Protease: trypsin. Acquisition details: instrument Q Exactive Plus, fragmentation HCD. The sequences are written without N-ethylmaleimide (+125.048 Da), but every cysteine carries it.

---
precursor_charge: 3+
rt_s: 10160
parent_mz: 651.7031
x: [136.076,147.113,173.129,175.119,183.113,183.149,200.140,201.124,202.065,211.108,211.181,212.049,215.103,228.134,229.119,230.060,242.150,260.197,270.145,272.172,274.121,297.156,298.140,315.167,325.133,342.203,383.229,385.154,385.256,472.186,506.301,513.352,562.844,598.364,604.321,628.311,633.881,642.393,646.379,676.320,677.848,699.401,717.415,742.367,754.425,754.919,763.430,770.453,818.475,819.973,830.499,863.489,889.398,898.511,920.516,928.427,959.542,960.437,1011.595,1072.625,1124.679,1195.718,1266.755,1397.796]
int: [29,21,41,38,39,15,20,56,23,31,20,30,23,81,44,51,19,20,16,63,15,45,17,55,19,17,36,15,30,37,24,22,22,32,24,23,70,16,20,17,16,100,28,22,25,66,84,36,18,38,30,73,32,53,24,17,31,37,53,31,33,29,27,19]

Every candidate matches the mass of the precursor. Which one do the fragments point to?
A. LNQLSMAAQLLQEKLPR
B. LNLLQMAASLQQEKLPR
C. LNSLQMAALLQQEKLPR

C, LNSLQMAALLQQEKLPR.

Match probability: 99%
Matched peaks: 173.129 internal SL-CO | 175.119 y1 | 183.113 internal SL-H2O | 200.140 a2 | 201.124 internal SL | 211.108 b2-NH3 | 228.134 b2 | 242.150 internal LQ | 272.172 y2 | 274.121 internal MAA | 297.156 b3-H2O | 298.140 b3-NH3 | 315.167 b3 | 385.256 y3 | 506.301 y8 2+ | 513.352 y4 | 562.844 y9 2+ | 598.364 y10 2+ | 633.881 y11 2+ | 642.393 y5 | 699.401 y12 2+ | 754.425 y13-H2O 2+ | 754.919 y13-NH3 2+ | 763.430 y13 2+ | 770.453 y6 | 819.973 y14 2+ | 863.489 y15 2+ | 898.511 y7 | 920.516 y16 2+ | 1011.595 y8 | 1124.679 y9 | 1195.718 y10 | 1266.755 y11 | 1397.796 y12